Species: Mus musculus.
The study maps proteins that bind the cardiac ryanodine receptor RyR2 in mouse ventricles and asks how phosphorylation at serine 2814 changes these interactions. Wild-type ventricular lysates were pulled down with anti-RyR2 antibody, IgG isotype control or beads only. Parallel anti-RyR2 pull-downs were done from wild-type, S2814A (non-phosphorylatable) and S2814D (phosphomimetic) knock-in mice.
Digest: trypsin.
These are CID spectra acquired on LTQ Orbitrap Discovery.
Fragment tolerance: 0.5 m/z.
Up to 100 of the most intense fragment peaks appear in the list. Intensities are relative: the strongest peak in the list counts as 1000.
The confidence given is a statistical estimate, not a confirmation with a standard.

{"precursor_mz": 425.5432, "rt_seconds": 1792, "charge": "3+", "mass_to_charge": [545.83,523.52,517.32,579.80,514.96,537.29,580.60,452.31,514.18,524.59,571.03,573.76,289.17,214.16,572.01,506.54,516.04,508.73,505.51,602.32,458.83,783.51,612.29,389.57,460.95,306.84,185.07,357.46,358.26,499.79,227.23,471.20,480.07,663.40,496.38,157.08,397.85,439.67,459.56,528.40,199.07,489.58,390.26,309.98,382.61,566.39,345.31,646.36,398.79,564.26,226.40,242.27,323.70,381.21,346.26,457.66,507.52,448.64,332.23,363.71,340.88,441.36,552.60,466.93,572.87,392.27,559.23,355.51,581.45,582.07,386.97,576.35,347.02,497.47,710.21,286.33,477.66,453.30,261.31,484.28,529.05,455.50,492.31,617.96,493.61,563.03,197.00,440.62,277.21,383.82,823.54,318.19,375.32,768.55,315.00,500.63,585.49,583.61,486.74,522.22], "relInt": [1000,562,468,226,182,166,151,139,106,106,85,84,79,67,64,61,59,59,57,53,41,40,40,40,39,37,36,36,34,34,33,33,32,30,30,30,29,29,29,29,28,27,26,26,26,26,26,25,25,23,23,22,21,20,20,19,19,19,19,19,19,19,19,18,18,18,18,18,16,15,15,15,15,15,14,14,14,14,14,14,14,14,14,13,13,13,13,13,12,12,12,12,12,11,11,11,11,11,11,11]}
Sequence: [Carbamidomethyl]-ALLHGNC[Carbamidomethyl]YNR [40%]; else ALLH[Carbamidomethyl]GNC[Carbamidomethyl]YNR [30%]
Too few site-determining ions to place the modification firmly.
Precursor neutral mass: 1273.608 Da
Identified fragments under the best match:
289.17 → y2
452.31 → y3
612.29 → y4
783.51 → y6
517.32 → y8^2
573.76 → y9^2
242.27 → b2
663.40 → b6
214.16 → a2
453.30 → y3 iso1